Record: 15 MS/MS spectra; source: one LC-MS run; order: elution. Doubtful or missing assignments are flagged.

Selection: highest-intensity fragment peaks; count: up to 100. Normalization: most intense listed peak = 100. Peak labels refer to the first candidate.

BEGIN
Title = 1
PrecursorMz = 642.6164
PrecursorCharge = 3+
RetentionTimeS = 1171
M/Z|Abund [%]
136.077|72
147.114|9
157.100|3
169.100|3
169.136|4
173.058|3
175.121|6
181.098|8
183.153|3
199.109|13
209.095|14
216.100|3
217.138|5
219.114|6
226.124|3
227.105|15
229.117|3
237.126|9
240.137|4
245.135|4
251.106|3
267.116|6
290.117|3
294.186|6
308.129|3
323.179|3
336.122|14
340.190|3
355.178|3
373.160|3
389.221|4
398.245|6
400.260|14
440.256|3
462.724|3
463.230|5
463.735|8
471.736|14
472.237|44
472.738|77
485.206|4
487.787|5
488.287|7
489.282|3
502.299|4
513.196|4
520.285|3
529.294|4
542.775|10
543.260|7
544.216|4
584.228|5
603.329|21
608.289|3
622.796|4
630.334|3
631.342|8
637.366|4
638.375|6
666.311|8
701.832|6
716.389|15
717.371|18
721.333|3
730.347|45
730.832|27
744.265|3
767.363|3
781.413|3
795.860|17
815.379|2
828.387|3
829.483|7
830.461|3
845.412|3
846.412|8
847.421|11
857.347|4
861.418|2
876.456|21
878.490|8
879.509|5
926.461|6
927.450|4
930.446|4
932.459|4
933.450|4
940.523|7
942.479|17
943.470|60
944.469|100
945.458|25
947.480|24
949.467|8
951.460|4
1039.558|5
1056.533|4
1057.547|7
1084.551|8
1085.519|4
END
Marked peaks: 136.08 = imm Y, 730.35 = y14++, 947.48 = y9+, 876.46 = y8+, 603.33 = y6+, 795.86 = y15++, 336.12 = b3+, 542.78 = y10++, 666.31 = y12++, 1084.55 = y10+, 701.83 = y13++, 175.12 = y1+, 930.45 = y9-NH3+, 622.80 = y11++, 721.33 = y14-H2O++, 489.28 = y4+, 173.06 = b2+, 308.13 = a3+
Ranking:
  GDYMGASC[+57.0215]HAC[+57.0215]IGGTNVR - firm, 99%
Calculated mass: 1924.7978 Da
Precursor error: +15.3 ppm

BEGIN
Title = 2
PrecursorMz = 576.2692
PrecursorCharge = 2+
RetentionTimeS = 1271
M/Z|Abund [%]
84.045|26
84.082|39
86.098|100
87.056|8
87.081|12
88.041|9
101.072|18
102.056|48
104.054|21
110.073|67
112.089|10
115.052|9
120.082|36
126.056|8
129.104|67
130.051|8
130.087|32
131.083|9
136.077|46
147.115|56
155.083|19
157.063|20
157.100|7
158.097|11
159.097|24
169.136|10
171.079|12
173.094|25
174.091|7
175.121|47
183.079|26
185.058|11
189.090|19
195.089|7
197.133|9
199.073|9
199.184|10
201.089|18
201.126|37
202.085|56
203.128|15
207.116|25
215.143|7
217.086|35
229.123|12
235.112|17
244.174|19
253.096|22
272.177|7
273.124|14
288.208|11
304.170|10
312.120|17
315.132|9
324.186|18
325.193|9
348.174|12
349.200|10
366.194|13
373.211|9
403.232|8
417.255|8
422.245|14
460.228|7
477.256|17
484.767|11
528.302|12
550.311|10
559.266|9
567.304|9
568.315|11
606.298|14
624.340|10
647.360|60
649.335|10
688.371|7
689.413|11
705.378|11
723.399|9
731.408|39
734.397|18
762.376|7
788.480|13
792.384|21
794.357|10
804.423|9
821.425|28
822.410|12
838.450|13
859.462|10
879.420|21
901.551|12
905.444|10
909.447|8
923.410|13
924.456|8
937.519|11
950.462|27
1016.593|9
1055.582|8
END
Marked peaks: 129.10 = y1-H2O+, 147.12 = y1+, 202.09 = b2+, 102.06 = imm E, 84.08 = imm K-NH3, 130.09 = y1-NH3+, 950.46 = y8+, 84.05 = imm E-H2O, 159.10 = imm W, 879.42 = y7+, 104.05 = imm M, 792.38 = y6+, 101.07 = imm Q, 477.26 = y4+, 273.12 = b3+, 606.30 = y5+, 185.06 = b2-NH3+, 349.20 = y3+, 87.06 = imm N, 174.09 = a2+, 460.23 = y4-NH3+
Ranking:
  SNASWEQAMK - good, 90%
Calculated mass: 1150.5077 Da
Precursor error: +14.0 ppm

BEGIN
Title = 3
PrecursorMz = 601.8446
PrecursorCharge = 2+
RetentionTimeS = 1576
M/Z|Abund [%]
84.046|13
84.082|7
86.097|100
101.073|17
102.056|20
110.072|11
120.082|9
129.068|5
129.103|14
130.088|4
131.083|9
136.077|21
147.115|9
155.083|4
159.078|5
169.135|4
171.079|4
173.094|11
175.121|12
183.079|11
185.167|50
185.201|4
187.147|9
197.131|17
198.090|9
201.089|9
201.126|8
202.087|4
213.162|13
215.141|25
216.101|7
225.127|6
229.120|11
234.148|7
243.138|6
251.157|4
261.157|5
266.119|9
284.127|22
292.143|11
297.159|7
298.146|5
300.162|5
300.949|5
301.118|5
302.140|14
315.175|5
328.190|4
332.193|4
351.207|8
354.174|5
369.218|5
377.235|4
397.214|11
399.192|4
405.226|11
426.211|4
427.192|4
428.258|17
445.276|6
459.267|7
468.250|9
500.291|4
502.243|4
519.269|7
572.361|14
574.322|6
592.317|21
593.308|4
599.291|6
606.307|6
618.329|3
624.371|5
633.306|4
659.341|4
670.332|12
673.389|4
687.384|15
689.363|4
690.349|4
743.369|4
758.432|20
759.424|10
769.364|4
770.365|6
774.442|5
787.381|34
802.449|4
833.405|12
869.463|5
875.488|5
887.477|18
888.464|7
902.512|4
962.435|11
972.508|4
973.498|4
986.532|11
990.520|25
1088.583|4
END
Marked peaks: 86.10 = imm L/I, 185.17 = a2+, 990.52 = y9+, 102.06 = imm E, 428.26 = y4-NH3+, 129.10 = y1-H2O+, 213.16 = b2+, 84.05 = imm E-H2O, 147.12 = y1+, 84.08 = imm K-NH3, 574.32 = y5+, 445.28 = y4+, 774.44 = y7+, 261.16 = y2+, 875.49 = y8+, 673.39 = y6+, 130.09 = y1-NH3+, 328.19 = b3+, 972.51 = y9-H2O+, 973.50 = y9-NH3+, 332.19 = y3+
Ranking:
  LVDTTVELANK - firm, 99%
Calculated mass: 1201.6554 Da
Precursor error: +16.0 ppm

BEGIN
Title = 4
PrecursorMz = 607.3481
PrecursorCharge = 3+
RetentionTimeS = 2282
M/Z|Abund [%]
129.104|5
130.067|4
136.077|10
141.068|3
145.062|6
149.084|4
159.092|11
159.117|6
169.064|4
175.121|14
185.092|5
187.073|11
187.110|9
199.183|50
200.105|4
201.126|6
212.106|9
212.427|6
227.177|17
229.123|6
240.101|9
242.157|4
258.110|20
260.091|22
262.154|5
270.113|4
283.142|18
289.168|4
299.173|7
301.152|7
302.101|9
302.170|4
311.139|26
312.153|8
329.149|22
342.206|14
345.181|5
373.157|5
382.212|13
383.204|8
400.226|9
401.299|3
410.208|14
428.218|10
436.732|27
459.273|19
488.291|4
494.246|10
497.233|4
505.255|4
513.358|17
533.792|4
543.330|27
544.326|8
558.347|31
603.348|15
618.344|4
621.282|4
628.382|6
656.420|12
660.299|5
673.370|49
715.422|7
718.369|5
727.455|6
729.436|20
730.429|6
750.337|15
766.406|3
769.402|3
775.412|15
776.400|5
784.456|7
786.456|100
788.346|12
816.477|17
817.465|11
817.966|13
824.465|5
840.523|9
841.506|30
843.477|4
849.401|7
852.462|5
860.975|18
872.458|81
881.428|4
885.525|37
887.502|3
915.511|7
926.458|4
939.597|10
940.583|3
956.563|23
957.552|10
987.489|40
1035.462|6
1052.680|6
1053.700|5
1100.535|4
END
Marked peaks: 860.98 = y16++, 283.14 = b4-H2O+, 513.36 = y4+, 817.97 = y15++ isotope, 817.47 = y15++, 939.60 = y8+, 840.52 = y7+, 187.11 = b2+, 301.15 = b4+, 159.12 = a2+, 628.38 = y5+, 1052.68 = y9+, 727.46 = y6+, 852.46 = y16-NH3++, 129.10 = y1-H2O+, 881.43 = b9+
Ranking:
  VSGGTDNHLVLVDLRPK - good, 90%
Calculated mass: 1818.9952 Da
Precursor error: +15.0 ppm

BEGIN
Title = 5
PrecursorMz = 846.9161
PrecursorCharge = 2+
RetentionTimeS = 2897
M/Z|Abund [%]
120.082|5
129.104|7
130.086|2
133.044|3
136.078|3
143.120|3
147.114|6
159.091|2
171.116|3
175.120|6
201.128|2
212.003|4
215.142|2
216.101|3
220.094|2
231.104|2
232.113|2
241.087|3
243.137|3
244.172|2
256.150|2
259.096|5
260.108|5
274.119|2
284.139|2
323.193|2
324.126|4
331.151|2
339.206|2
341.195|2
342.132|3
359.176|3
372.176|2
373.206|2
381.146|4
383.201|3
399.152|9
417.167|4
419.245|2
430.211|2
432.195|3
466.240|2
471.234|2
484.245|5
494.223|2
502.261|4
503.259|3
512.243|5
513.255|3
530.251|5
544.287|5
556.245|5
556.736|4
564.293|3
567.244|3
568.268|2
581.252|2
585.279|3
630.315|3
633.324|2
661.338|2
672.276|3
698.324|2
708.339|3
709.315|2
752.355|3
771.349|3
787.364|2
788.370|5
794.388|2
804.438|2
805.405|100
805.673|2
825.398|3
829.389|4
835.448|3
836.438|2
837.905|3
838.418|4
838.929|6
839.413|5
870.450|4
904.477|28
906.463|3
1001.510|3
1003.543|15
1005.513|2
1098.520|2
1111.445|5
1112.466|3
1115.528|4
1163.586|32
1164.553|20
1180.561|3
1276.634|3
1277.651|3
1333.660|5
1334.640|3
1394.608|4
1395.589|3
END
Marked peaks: 805.41 = y8+, 1163.59 = y11+, 904.48 = y9+, 1003.54 = y10+, 399.15 = b4-H2O+, 175.12 = y1+, 1333.66 = y13+, 260.11 = internal C[+57.0215]V, 788.37 = y8-NH3+, 120.08 = imm F, 259.10 = b2+, 530.25 = b5+, 512.24 = b5-H2O+, 417.17 = b4+, 502.26 = y10++, 708.34 = y7+, 342.13 = b3-H2O+, 432.20 = internal TGIC[+57.0215], 143.12 = internal GI-CO, 672.28 = b6-H2O+, 771.35 = b7-H2O+, 133.04 = imm C(cam), 241.09 = b2-H2O+, 1276.63 = y12+, 837.91 = precursor-H2O++, 359.18 = internal C[+57.0215]VV, 171.12 = internal GI, 564.29 = y5+, 630.32 = y12-NH3++, 232.11 = internal C[+57.0215]V-CO, 633.32 = y6-H2O+, 231.10 = a2+
Ranking:
  EETGIC[+57.0215]VVPGSGFGQR - firm, 99%
Calculated mass: 1691.7937 Da
Precursor error: +14.1 ppm

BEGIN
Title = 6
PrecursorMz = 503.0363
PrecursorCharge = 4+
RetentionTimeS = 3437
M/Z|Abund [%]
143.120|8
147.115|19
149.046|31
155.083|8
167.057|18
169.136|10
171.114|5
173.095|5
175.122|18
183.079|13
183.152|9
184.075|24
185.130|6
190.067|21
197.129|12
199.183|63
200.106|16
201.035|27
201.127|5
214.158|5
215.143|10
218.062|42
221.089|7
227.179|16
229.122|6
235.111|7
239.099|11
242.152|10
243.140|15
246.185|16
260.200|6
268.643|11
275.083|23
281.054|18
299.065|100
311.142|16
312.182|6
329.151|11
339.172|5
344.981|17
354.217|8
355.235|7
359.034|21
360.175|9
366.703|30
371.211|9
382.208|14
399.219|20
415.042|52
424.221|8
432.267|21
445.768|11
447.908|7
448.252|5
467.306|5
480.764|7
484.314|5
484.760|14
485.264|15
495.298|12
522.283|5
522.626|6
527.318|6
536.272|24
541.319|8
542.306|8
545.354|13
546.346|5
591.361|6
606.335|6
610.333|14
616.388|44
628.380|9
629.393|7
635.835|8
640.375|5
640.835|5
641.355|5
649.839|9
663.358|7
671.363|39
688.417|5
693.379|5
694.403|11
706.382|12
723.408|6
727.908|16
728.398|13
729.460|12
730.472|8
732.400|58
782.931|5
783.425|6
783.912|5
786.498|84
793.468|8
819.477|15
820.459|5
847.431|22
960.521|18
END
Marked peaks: 199.18 = a2+, 732.40 = y6+, 671.36 = y13++, 366.70 = y6++, 536.27 = y4+, 847.43 = y7+, 399.22 = y3+, 175.12 = y1+, 960.52 = y8+, 227.18 = b2+, 727.91 = y14++, 268.64 = y4++, 329.15 = internal EAQ, 424.22 = y7++, 635.84 = y12++, 480.76 = y8++, 447.91 = y13+++, 783.43 = y15-NH3++, 312.18 = y2+, 782.93 = y15-H2O++
Ranking:
  LLEAQIAT[-18.0106]GGIIDPVHSHR - good, 85%
Calculated mass: 2008.0854 Da
Precursor error: +15.3 ppm

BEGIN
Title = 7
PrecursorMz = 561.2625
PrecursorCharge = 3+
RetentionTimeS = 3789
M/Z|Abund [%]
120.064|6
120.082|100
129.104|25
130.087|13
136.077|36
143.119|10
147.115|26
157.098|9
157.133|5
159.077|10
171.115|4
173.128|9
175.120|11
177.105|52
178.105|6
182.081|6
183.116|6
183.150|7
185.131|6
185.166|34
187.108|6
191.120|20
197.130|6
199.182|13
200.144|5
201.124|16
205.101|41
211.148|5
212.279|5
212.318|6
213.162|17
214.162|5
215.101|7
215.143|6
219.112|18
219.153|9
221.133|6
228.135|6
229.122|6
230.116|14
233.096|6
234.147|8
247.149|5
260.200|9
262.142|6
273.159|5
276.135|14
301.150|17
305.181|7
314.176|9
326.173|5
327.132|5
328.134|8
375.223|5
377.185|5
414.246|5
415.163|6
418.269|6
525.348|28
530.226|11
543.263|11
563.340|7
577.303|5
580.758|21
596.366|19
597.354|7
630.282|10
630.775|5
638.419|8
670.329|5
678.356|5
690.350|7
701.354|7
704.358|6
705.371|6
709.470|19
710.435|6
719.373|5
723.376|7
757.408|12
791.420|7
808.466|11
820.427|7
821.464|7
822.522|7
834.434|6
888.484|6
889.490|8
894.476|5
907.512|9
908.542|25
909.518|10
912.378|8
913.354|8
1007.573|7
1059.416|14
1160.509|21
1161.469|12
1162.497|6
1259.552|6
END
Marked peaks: 120.08 = imm F, 177.11 = a2+, 205.10 = b2+, 147.12 = y1+, 129.10 = y1-H2O+, 1160.51 = y10+, 580.76 = y10++, 276.14 = b3+, 130.09 = y1-NH3+, 530.23 = y9++, 630.28 = y11++, 912.38 = y8+, 262.14 = y2+, 1259.55 = y11+
Ranking:
  GFAFVTFD[-18.0106]DHDSVDK - speculative, 20%
  GFAFVTFDD[-18.0106]HDSVDK - speculative, 20%
  GFAFVTFDDHD[-18.0106]SVDK - speculative, 20%
  GFAFVTFDDHDS[-18.0106]VDK - speculative, 20%

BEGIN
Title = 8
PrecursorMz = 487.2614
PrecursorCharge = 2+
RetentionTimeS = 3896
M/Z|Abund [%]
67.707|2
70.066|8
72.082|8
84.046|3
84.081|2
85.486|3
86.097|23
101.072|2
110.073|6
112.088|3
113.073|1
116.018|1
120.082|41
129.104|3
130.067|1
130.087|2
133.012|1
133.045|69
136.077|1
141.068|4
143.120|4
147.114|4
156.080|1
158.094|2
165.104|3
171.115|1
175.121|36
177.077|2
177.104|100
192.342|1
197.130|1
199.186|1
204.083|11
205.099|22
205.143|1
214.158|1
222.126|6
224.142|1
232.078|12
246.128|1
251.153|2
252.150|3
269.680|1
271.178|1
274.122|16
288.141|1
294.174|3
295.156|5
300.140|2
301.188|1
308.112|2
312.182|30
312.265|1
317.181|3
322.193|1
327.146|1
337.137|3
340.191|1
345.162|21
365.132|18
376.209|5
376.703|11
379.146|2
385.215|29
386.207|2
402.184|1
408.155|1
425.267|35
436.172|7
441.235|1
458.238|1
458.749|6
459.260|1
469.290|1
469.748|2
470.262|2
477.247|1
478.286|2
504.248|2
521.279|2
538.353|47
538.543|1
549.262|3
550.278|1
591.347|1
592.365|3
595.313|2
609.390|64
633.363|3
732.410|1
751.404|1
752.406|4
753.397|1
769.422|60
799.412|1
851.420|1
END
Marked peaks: 177.10 = a2+, 133.05 = imm C(cam), 609.39 = y5+, 769.42 = y6+, 538.35 = y4+, 120.08 = imm F, 175.12 = y1+, 425.27 = y3+, 312.18 = y2+, 385.22 = y6++, 86.10 = imm L/I, 205.10 = b2+, 345.16 = internal C[+57.0215]AL, 365.13 = b3+, 232.08 = internal C[+57.0215]A, 204.08 = internal C[+57.0215]A-CO, 376.70 = y6-NH3++, 436.17 = b4+, 458.75 = y7++, 110.07 = imm H, 295.16 = y2-NH3+, 592.37 = y5-NH3+, 337.14 = a3+, 112.09 = imm R-NH3, 308.11 = internal FC[+57.0215], 158.09 = y1-NH3+, 379.15 = internal FC[+57.0215]A, 251.15 = internal IH, 269.68 = y4++
Ranking:
  GFC[+57.0215]ALIHR - firm, 99%
Calculated mass: 972.4964 Da
Precursor error: +12.2 ppm

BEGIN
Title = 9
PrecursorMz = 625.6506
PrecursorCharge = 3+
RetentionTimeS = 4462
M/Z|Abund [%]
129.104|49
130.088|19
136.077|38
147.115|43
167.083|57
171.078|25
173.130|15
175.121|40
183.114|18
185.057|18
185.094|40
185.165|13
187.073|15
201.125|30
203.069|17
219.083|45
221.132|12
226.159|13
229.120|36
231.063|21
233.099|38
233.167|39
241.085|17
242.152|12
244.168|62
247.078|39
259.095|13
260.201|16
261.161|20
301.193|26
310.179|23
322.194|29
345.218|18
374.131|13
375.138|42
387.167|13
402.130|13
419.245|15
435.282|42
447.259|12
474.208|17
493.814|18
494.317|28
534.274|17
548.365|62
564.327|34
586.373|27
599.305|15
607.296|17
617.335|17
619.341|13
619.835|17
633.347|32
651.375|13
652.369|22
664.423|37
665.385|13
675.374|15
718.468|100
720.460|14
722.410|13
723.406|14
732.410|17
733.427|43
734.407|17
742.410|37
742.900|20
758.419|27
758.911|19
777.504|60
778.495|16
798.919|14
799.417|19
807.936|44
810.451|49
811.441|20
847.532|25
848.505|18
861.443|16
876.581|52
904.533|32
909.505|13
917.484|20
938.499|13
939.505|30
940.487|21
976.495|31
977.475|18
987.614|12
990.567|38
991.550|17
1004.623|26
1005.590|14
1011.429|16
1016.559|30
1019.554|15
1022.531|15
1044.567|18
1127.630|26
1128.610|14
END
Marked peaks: 244.17 = y2+, 129.10 = y1-H2O+, 807.94 = y14++, 147.12 = y1+, 733.43 = y6+, 233.10 = a2+, 990.57 = y9+, 742.41 = y13++, 564.33 = y10++, 586.37 = y5+, 1127.63 = y10+, 130.09 = y1-NH3+, 799.42 = y14-NH3++, 345.22 = y3+, 619.84 = y11-NH3++, 1011.43 = b9-H2O+, 798.92 = y14-H2O++, 226.16 = y2-H2O+, 619.34 = y11-H2O++, 374.13 = b3-H2O+
Ranking:
  EMMDLQHGSLFLQTPK - good, 90%
Calculated mass: 1873.9066 Da
Precursor error: +12.4 ppm

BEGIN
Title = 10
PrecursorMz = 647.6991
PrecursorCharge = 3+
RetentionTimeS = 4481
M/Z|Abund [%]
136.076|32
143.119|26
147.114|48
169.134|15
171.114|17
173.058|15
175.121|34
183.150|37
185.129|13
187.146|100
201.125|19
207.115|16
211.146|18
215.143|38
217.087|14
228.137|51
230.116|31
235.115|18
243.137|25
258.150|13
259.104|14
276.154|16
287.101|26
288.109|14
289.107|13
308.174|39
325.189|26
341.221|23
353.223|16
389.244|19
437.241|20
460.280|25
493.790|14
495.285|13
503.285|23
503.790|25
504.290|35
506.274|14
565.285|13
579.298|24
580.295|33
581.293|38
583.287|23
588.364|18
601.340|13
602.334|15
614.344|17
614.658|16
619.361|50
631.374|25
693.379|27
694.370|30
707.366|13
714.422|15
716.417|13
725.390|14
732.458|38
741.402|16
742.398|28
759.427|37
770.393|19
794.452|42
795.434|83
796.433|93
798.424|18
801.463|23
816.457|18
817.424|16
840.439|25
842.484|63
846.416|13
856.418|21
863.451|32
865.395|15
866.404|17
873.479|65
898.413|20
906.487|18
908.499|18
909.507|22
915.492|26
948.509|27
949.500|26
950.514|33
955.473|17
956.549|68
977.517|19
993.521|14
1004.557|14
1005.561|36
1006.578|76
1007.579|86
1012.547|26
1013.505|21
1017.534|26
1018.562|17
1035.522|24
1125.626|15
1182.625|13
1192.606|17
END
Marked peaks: 619.36 = b6+, 147.11 = y1+, 308.17 = b3+, 732.46 = b7+, 759.43 = y6+, 742.40 = y6-NH3+, 948.51 = b9+, 1017.53 = b10-H2O+, 143.12 = a2+, 460.28 = y4+, 631.37 = y5+, 801.46 = b8-H2O+, 389.24 = y3+, 906.49 = y7+, 171.11 = b2+, 1192.61 = y10-NH3+, 614.34 = y5-NH3+, 741.40 = b13++, 276.15 = y2+, 714.42 = b7-H2O+, 506.27 = b5+, 993.52 = y8+, 258.15 = y2-H2O+, 1182.63 = b11+, 601.34 = b6-H2O+
Ranking:
  GIHPTIISESFQK[+43.0058]ALEK - good, 90%
Calculated mass: 1940.0367 Da
Precursor error: +19.9 ppm

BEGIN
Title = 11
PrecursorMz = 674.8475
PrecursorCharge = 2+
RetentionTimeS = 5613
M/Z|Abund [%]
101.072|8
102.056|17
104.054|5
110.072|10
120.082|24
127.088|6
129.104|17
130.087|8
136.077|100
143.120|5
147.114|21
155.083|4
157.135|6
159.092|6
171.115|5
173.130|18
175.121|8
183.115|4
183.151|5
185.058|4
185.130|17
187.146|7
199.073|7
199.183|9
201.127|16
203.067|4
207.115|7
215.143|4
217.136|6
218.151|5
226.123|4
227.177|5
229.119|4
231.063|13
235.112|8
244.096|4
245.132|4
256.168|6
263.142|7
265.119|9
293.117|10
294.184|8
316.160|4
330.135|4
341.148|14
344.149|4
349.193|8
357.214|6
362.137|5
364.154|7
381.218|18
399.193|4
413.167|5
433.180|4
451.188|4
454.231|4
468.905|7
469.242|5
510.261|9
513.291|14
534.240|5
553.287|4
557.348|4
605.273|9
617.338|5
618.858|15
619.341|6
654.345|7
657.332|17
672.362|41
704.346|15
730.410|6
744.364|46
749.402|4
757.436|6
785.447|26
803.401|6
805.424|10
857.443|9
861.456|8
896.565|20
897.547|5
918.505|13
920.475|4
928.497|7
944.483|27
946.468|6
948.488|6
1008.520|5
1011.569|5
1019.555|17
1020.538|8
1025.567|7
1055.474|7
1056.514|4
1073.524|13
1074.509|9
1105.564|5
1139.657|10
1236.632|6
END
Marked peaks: 147.11 = y1+, 129.10 = y1-H2O+, 1019.56 = y9+, 201.13 = y2-NH3+, 918.51 = y8+, 231.06 = b2+, 805.42 = y7+, 130.09 = y1-NH3+, 349.19 = y3+, 104.05 = imm M, 218.15 = y2+, 413.17 = b4-H2O+, 203.07 = a2+, 330.14 = b3+
Ranking:
  DDVTLDDLIMAK - good, 90%
Calculated mass: 1347.6592 Da
Precursor error: +15.8 ppm

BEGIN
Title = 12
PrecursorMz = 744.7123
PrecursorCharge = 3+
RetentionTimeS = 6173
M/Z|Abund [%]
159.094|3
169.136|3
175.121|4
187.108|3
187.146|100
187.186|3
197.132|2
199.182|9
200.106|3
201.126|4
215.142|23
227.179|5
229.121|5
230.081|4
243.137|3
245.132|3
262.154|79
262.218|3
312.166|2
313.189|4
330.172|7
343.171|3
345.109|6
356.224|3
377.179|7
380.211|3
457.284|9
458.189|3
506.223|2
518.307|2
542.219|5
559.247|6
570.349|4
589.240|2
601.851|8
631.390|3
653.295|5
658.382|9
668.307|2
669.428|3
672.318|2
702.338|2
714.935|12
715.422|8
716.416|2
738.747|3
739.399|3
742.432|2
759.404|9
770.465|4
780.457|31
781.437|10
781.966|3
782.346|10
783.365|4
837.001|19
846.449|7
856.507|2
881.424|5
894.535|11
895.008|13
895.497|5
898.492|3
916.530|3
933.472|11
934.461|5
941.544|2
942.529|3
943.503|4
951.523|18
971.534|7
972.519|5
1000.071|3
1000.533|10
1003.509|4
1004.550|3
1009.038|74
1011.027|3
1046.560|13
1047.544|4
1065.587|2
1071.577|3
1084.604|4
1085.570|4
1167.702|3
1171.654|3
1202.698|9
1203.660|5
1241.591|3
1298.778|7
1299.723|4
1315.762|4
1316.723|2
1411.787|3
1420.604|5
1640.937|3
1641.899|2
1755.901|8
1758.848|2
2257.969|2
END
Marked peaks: 262.15 = y2+, 782.35 = y6+, 199.18 = a2+, 377.18 = y3+, 227.18 = b2+, 881.42 = y7+, 653.30 = y5+, 1203.66 = b11+, 1420.60 = y12+, 175.12 = y1+, 245.13 = y2-NH3+, 356.22 = b3+, 1758.85 = y15-H2O+, 506.22 = y4+
Ranking:
  LLEVDLKN[+0.9840]GYGFVEFEDSR with an M+1 precursor - good, 85%
Calculated mass: 2230.0794 Da

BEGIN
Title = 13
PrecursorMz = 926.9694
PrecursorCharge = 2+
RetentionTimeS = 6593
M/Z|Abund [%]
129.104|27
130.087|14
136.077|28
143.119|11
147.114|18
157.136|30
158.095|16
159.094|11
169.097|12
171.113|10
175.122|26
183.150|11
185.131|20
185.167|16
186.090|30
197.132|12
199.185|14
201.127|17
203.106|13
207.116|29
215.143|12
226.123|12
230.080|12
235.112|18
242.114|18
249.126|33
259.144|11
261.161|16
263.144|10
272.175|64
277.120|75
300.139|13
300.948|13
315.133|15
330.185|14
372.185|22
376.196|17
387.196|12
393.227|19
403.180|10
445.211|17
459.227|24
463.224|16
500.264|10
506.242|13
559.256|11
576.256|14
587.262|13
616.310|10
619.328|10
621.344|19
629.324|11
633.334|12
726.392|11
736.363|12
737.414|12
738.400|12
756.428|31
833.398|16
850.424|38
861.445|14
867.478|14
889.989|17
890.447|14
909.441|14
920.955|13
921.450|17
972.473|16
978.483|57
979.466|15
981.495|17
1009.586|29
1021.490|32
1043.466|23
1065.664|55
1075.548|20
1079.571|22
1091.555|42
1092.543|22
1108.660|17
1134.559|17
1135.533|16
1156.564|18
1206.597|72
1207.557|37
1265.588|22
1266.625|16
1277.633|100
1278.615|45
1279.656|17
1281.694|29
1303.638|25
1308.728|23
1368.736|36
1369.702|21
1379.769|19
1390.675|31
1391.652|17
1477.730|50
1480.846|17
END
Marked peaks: 1277.63 = y11+, 277.12 = b2+, 1206.60 = y10+, 978.48 = y8+, 1477.73 = y13+, 1091.56 = y9+, 850.42 = y7+, 249.13 = a2+, 1390.68 = y12+, 175.12 = y1+, 621.34 = y5+, 393.23 = y3+, 376.20 = y3-NH3+, 445.21 = b4-H2O+, 158.10 = y1-NH3+, 463.22 = b4+, 833.40 = y7-NH3+, 736.36 = y6+, 629.32 = b6-H2O+
Ranking:
  FEVSLADLQNDEVAFR - firm, 99%
Calculated mass: 1851.9003 Da
Precursor error: +12.9 ppm

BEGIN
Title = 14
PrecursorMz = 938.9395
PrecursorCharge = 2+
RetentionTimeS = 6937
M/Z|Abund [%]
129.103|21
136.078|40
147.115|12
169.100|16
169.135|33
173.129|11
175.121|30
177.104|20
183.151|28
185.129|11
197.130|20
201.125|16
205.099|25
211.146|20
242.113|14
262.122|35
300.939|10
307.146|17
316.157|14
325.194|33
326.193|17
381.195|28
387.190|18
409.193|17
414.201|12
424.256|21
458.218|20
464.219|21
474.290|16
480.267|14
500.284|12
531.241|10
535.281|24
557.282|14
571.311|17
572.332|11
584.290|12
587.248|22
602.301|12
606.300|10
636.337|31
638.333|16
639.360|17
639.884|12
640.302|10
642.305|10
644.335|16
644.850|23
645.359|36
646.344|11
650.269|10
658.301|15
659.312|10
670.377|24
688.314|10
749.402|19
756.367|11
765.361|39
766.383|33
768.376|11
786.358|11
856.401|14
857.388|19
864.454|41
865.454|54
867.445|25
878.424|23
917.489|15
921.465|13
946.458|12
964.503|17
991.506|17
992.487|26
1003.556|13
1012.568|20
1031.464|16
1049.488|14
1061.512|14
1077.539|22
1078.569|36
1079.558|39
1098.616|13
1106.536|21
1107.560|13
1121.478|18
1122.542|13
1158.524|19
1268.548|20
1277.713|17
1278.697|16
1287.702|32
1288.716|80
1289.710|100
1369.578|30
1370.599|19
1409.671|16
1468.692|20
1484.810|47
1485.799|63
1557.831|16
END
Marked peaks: 262.12 = b3+, 1369.58 = y12+, 381.20 = a4+, 205.10 = b2+, 464.22 = y4+, 177.10 = a2+, 1468.69 = y13+, 1268.55 = y11+, 1121.48 = y10+, 409.19 = b4+, 756.37 = b7+, 650.27 = y6+
Ranking:
  GFGFVTFENIDDAKDAM - fair, 65%

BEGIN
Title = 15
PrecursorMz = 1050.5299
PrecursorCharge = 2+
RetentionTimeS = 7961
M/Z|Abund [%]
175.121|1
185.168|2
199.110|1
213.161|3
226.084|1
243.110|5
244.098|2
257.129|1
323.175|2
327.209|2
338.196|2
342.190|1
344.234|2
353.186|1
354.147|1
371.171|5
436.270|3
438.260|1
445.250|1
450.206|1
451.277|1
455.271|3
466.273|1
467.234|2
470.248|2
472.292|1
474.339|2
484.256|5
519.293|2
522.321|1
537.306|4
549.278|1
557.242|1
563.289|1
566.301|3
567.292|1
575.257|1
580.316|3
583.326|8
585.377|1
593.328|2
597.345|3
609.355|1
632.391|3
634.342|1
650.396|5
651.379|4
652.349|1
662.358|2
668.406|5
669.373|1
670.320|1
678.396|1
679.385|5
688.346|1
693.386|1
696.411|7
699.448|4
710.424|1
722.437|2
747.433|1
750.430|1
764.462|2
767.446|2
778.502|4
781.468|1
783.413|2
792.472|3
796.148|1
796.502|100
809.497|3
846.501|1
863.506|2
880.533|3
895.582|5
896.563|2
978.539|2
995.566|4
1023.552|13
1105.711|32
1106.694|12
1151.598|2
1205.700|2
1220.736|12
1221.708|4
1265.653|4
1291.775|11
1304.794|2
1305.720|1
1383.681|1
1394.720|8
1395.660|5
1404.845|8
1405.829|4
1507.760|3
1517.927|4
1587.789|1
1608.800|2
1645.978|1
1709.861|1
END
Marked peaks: 1023.55 = y8+, 1265.65 = y10+, 1507.76 = y12+, 1608.80 = y13+, 1151.60 = y9+, 575.26 = b6-H2O+, 1709.86 = y14+, 226.08 = b3-H2O+, 175.12 = y1+
Ranking:
  GGEFTTIENQPWFAAIYR - tentative, 55%

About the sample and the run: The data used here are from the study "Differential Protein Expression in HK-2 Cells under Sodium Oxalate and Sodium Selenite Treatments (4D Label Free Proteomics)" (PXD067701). Species of origin: Homo sapiens. Sample conditions: strain: HK-2; material: cells. The proteins underwent trypsin digestion. Acquisition details: instrument Q Exactive, fragmentation HCD.